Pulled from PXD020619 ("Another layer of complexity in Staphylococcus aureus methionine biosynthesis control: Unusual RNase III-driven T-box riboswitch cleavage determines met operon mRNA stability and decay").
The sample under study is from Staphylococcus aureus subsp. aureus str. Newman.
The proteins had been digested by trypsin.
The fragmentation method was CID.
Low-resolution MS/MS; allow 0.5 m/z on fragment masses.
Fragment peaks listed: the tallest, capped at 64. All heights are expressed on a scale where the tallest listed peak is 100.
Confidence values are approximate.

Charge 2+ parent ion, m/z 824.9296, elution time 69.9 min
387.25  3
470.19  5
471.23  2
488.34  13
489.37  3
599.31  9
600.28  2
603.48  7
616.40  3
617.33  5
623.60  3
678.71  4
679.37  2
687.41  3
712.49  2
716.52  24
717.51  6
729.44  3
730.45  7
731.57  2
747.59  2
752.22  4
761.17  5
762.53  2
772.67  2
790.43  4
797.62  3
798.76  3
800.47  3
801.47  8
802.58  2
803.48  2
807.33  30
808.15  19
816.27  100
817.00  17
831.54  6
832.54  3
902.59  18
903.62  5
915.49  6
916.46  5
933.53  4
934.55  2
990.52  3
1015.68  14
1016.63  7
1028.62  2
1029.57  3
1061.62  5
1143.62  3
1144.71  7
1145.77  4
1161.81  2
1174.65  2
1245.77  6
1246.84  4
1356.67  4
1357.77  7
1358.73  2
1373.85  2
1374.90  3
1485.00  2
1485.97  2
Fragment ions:
- 603.48: y5
- 716.52: y6 +I
- 831.54: y7 +D
- 902.59: y8 +A
- 1015.68: y9 +L
- 1144.71: y10 +E
- 1245.77: y11 +T
- 623.60: y11^2
- 1373.85: y12 +Q
- 687.41: y12^2
- 761.17: y13^2 +F
- 747.59: b6
- 933.53: b8 +AD
- 387.25: b3-NH3
- 616.40: b5-H2O
- 617.33: b5-NH3
- 729.44: b6-H2O
- 730.45: b6-NH3
- 800.47: b7-H2O
- 801.47: b7-NH3
- 915.49: b8-H2O
- 1028.62: b9-H2O
- 1029.57: b9-NH3
- 1143.62: b10-H2O
- 1357.77: b12-NH3
- 488.34: b4-NH3 or y4
- 816.27: precursor-H2O^2
- 717.51: y6 M+1
- 731.57: b6-NH3 M+1
- 802.58: b7-NH3 M+1
- 832.54: y7 M+1
- 903.62: y8 M+1
- 934.55: b8 M+1
- 1016.63: y9 M+1
- 1145.77: y10 M+1
- 1246.84: y11 M+1
- 1358.73: b12-NH3 M+1
Candidates: {"QFQTELADIDNVKK": 0.99}
PTMs: none
Share of listed intensity explained: 68%
Bond coverage: 9 of 13
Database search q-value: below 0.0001
From protein: Protein translocase subunit SecA 1 (secA1, A6QF62)
Protein's organism: Staphylococcus aureus
Observed mass: 1647.845 Da